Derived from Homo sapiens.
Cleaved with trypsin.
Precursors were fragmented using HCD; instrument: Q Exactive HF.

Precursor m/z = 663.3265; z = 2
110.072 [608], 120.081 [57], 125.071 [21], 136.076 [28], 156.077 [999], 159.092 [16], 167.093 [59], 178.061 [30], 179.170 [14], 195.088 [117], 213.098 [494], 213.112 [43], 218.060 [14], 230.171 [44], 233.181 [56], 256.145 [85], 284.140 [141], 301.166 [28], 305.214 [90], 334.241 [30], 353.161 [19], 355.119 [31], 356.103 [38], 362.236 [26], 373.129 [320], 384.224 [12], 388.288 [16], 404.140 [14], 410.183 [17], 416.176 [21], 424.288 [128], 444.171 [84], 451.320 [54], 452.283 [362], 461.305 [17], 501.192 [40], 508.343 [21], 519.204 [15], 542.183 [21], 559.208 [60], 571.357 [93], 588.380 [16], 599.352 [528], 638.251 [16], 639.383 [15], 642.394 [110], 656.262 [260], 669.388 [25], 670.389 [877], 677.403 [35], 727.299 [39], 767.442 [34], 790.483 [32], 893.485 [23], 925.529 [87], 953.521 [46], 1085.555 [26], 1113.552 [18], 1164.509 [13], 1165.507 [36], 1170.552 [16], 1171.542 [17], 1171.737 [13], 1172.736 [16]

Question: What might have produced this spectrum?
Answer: [+304.2071]-FFAPWC[+57.0215]GH (confidence 99%)

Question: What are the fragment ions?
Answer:
- H immonium, 110.072
- F immonium, 120.081
- y1+, 156.077
- W immonium, 159.092
- y2-H2O+, 195.088
- y2+, 213.098
- internal C[+57.0215]G, 218.060
- internal PW-CO, 256.145
- internal PW, 284.140
- tag ion, 305.214
- y3-H2O+, 355.119
- y3+, 373.129
- internal WC[+57.0215]G, 404.140
- a1+, 424.288
- internal PWC[+57.0215], 444.171
- b1+, 452.283
- internal PWC[+57.0215]G, 501.192
- y4+, 559.208
- a2+, 571.357
- b2+, 599.352
- a3+, 642.394
- y5+, 656.262
- b3+, 670.389
- y6+, 727.299
- b4+, 767.442
- a5+, 925.529
- b5+, 953.521
- a6+, 1085.555
- b6+, 1113.552

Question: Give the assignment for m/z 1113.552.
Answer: Assignment for m/z 1113.552: b6+, i.e. the first 6 residues (FFAPWC), charge 1+.

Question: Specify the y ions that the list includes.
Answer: y1, y2, y3, y4, y5 and y6.